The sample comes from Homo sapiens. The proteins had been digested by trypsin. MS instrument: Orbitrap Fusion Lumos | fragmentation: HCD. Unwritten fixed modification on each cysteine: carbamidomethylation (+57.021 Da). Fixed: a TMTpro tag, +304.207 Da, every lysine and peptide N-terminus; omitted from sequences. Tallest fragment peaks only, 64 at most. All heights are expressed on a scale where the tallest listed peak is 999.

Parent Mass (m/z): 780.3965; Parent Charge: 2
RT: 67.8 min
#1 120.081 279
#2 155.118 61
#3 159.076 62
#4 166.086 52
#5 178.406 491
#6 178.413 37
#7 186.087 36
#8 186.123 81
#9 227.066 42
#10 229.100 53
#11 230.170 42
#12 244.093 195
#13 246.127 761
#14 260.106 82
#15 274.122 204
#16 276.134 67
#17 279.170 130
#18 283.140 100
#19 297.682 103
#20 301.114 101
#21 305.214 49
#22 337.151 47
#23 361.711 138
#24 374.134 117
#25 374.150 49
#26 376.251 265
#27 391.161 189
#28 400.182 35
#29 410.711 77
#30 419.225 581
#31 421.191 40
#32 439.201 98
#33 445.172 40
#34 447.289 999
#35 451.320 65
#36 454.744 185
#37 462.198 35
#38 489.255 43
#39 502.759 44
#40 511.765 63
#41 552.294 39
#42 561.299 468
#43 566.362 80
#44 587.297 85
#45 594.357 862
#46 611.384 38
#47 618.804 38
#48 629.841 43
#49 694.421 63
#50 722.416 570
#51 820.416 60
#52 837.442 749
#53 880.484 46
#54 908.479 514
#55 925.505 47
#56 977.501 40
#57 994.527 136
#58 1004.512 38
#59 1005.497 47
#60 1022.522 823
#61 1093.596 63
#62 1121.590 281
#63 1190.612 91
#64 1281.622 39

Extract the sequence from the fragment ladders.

Precursor m/z 780.3965 at 2+ works out to 1558.778 Da neutral mass.

The y series is read from the C-terminus and starts from water plus a proton (19.018):
y1 166.086: +147.068 = F
y2 279.170: +113.084 = L/I
y3 439.201: +160.031 = C(+57.02)
Remaining mass between the last y ion and MH+: 1120.58 = a stretch that the mass alone does not identify

b series | from N-terminus | start H+ (1.007):
b1 376.251: +375.244 = A with the terminal +304.21
b2 447.289: +71.038 = A
b3 594.357: +147.068 = F
b4 722.416: +128.059 = Q
b5 837.442: +115.026 = D
b6 908.479: +71.037 = A
b7 1022.522: +114.043 = N
b8 1121.590: +99.068 = V
b9 1281.622: +160.032 = C(+57.02)
From the final b ion to the whole peptide (MH+ minus water): 260.15 = a gap that could be F + L/I

matched_peptide = AAFQDANVCLF; calculated_mass = 1558.777 Da. Caveat: nothing in these steps tells L from I.

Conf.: near certain
Fragment assignments: 166.086 = y1, 279.170 = y2, 439.201 = y3, 376.251 = b1, 447.289 = b2, 594.357 = b3, 722.416 = b4, 837.442 = b5, 908.479 = b6, 1022.522 = b7, 1121.590 = b8, 1281.622 = b9, 421.191 = y3-H2O, 820.416 = b5-NH3, 1004.512 = b7-H2O, 1005.497 = b7-NH3, 566.362 = a3, 694.421 = a4, 880.484 = a6, 994.527 = a7, 1093.596 = a8, 186.087 = AN internal, 244.093 = QD internal, 246.127 = CL-CO internal, 260.106 = VC internal, 274.122 = CL internal, 276.134 = FQ internal, 301.114 = DAN internal, 374.150 = NVC internal, 391.161 = FQD internal, 400.182 = DANV internal, 462.198 = AFQD internal, 120.081 = imm. F, 305.214 = tag ion